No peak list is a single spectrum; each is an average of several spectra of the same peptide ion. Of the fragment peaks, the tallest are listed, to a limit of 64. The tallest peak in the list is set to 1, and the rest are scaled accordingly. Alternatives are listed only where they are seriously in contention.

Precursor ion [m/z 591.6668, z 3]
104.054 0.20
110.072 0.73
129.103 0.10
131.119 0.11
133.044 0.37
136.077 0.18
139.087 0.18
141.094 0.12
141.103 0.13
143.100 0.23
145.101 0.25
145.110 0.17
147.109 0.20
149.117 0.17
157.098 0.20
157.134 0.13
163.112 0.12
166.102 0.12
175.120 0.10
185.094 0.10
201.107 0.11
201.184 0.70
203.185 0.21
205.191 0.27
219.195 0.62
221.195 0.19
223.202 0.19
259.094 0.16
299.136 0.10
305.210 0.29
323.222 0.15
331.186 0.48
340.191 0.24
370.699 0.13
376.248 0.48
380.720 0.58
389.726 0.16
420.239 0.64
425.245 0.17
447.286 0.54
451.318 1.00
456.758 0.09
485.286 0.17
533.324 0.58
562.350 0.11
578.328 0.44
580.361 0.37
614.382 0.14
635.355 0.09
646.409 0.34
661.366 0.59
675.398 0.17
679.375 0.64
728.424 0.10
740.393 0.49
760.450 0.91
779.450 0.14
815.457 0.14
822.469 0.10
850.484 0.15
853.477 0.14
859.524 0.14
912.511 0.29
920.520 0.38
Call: [iTRAQ8plex]-AAMTVAALC[Carbamidomethyl]EK[iTRAQ8plex]
Reliability: very strong
Alternatives: none
PTMs: an iTRAQ 8-plex tag on the N-terminus, carbamidomethylation on C9 and an iTRAQ 8-plex tag on K11
Elemental formula: C62[13C]14H133N19[15N]2O22S2
Order taken from the database: V5-A7
Annotation:
104.054	Imm-M
133.044	Imm-C(cam)
305.210	whole tag
370.699	y3++
376.248	b1
447.286	b2
451.318	y1
562.350	y2-H2O
578.328	b3
580.361	y2
661.366	b4-H2O
679.375	b4
740.393	y3
853.477	y4
920.520	b7

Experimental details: Organism of origin: Escherichia coli. The peptide ions were fragmented by HCD.